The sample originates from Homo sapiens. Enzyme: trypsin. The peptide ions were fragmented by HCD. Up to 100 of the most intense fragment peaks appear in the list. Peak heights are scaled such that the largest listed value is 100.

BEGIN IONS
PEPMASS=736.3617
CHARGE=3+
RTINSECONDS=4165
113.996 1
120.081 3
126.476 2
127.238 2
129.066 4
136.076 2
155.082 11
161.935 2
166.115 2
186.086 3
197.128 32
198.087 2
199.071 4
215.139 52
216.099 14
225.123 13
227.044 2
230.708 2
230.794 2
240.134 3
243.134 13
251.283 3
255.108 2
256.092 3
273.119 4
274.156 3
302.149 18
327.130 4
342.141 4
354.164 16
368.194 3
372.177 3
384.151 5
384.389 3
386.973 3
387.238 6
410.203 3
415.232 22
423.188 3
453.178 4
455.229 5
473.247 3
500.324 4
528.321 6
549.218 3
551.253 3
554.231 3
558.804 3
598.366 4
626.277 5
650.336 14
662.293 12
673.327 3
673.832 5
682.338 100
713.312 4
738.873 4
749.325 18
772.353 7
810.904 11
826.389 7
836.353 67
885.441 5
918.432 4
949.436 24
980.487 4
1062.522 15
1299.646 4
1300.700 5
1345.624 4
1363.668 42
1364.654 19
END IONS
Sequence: EIESQGSIPGFLISSGM(ox)SSHK, probability 99%
PTMs: oxidation on M17
Elemental formula: C94H151N25O34S
Monoisotopic mass: 2206.0576 Da
Mass error: +2.6 ppm
Intensity explained: 75%
Bonds covered: 10 of 20
From protein: Transcription initiation factor TFIID subunit 7-like (TAF7L, Q5H9L4)
Species: Homo sapiens
Ion assignments: 120.081 is imm. F, 155.082 is int. PG, 186.086 is int. QG, 198.087 is int. SQ-H2O, 215.139 is a2, 216.099 is int. SQ, 225.123 is b2-H2O, 243.134 is b2, 255.108 is int. SQG-H2O, 273.119 is int. SQG, 302.149 is int. PGF, 354.164 is b3-H2O, 372.177 is b3, 415.232 is int. IPGF, 528.321 is int. PGFLI, 626.277 is b6-H2O, 650.336 is y13-CH4SO++, 662.293 is y6, 673.327 is y13-H2O++, 673.832 is y13-H2O++ isotope, 682.338 is y13++, 713.312 is b7-H2O, 738.873 is y14++, 749.325 is y7, 772.353 is y8-CH4SO, 810.904 is y16++, 826.389 is b8-H2O, 836.353 is y8, 885.441 is y9-CH4SO, 949.436 is y9, 1062.522 is y10, 1363.668 is y13